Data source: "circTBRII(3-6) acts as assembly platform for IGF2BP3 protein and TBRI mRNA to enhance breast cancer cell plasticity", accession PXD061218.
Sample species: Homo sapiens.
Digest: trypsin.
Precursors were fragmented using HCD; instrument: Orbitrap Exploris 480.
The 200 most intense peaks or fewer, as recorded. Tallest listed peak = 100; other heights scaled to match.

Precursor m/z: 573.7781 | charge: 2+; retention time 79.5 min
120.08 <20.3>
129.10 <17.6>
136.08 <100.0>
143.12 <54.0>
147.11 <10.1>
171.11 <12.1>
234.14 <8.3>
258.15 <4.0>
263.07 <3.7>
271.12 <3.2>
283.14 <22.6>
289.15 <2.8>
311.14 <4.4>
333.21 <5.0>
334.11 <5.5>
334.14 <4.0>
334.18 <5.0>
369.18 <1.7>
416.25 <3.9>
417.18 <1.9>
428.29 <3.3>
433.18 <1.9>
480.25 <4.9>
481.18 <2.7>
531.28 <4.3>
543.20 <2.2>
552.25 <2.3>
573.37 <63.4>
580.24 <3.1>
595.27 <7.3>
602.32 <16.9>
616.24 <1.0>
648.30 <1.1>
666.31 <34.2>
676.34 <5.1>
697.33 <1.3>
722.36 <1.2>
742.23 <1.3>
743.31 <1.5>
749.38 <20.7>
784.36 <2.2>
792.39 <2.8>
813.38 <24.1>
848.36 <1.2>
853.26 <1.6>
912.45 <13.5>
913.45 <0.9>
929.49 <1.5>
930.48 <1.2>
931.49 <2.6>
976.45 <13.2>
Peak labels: 147.11 [y1 +K] | 234.14 [y2 +S] | 333.21 [y3 +V] | 480.25 [y4 +M(+15.99)] | 595.27 [y5 +D] | 666.31 [y6 +A] | 813.38 [y7 +F] | 976.45 [y8 +Y] | 171.11 [b2 +GI] | 334.18 [b3 +Y] | 129.10 [y1-H2O] | 416.25 [y4-CH4SO] | 531.28 [y5-CH4SO] | 602.32 [y6-CH4SO] | 648.30 [y6-H2O] | 749.38 [y7-CH4SO] | 912.45 [y8-CH4SO] | 143.12 [a2] | 263.07 [internal DM(+15.99)] | 283.14 [internal YF-CO] | 311.14 [internal YF] | 334.11 [internal ADM(+15.99)] | 334.14 [internal FAD] | 433.18 [internal ADM(+15.99)V] | 481.18 [internal FADM(+15.99)] | 120.08 [F immonium] | 136.08 [Y immonium] | 913.45 [y8-CH4SO iso1]
Leading candidate: GIYFADM(+15.99)VSK
How sure: 99%
PTMs: oxidation on M7
Monoisotopic mass: 1145.5427 Da
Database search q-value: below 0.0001
Organism: Homo sapiens
Measured neutral mass: 1145.542 Da
Order taken from the database: G1-I2